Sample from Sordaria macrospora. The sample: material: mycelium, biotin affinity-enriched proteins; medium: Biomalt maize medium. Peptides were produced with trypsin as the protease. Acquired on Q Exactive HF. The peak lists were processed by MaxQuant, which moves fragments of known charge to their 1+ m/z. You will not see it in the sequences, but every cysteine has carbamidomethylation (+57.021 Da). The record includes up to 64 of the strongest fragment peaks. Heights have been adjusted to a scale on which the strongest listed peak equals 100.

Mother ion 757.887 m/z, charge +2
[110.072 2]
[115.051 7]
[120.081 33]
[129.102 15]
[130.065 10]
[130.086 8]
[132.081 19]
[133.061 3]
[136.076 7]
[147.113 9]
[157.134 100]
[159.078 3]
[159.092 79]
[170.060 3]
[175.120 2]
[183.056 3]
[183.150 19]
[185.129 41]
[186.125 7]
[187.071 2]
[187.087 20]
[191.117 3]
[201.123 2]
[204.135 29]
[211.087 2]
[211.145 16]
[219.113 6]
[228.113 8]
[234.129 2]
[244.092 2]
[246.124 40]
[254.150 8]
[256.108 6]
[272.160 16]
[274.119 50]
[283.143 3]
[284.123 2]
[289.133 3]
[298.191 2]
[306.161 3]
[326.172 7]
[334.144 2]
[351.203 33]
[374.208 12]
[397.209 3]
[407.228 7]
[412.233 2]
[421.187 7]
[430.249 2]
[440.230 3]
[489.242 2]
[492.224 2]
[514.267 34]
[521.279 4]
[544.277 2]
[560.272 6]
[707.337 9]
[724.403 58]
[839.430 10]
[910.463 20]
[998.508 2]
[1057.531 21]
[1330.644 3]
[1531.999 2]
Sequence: AISWFADPIYFGK, 99%
Modifications: none | Formula: C76H103N15O18 | Share of listed intensity explained: 85% | Bonds covered: 10 of 12 | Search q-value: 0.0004 | Observed mass: 1513.759 Da
Peak assignments:
| m/z | ion |
|---|---|
| 120.081 | imm. F |
| 129.102 | y1-H2O |
| 130.086 | y1-NH3 |
| 136.076 | imm. Y |
| 147.113 | y1 |
| 157.134 | a2 |
| 159.078 | int AD-CO |
| 159.092 | imm. W |
| 183.150 | int PI-CO |
| 185.129 | b2 |
| 186.125 | y2-H2O |
| 187.071 | int AD |
| 191.117 | int FA-CO |
| 201.123 | int IS |
| 204.135 | y2 |
| 211.145 | int PI |
| 219.113 | int FA |
| 246.124 | int SW-CO |
| 254.150 | b3-H2O |
| 256.108 | int SW-H2O |
| 272.160 | b3 |
| 274.119 | int SW |
| 284.123 | int ADP |
| 326.172 | int DPI |
| 351.203 | y3 |
| 374.208 | int PIY |
| 397.209 | int ADPI |
| 421.187 | int SWF |
| 440.230 | b4-H2O |
| 492.224 | int SWFA |
| 514.267 | y4 |
| 521.279 | int PIYF |
| 724.403 | y6 |
| 839.430 | y7 |
| 910.463 | y8 |
| 1057.531 | y9 |
| 1330.644 | y11 |